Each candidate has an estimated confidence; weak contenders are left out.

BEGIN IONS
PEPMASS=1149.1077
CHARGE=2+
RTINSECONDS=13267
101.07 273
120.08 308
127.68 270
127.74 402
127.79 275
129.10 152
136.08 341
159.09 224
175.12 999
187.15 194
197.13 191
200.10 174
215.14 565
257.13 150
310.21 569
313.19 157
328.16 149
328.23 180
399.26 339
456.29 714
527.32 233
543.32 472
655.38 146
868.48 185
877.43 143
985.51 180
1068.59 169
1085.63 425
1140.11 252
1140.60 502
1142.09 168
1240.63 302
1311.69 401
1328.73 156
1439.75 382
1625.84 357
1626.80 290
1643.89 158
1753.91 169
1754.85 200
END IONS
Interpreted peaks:
ion	m/z
immonium Q	101.07
immonium W	159.09
y1	175.12
a2	187.15
b2-H2O	197.13
int. AQ	200.10
b2	215.14
int. QQ	257.13
b3-H2O	310.21
int. LAQ	313.19
int. AQQ	328.16
b3	328.23
b4	399.26
y4	456.29
b5	527.32
b6	655.38
y7-NH3	868.48
y15-NH3 2+	877.43
y17 2+	985.51
y9-NH3	1068.59
y9	1085.63
p-H2O 2+	1140.11
p-NH3 2+	1140.60
y11-NH3	1240.63
y12-NH3	1311.69
y12	1328.73
y13-NH3	1439.75
y14-NH3	1625.84
Suggested sequence: ITLAQQWQAGDSIWSRPAIR 0.90
Formula: C103H161N31O29 | Theoretical neutral mass: 2296.2076 Da | Error: -3.0 ppm | Matched intensity: 73% | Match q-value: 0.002 | Residues whose order the peaks leave open: I1-T2, W7-Q8, A9-D11, S12-R16, P17-I19

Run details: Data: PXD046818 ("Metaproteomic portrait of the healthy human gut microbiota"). Recorded for this sample: organism: human gut metagenome; material: feces; clinical group: healthy. For digestion, trypsin was used. Instrument: orbitrap (fragmentation by HCD).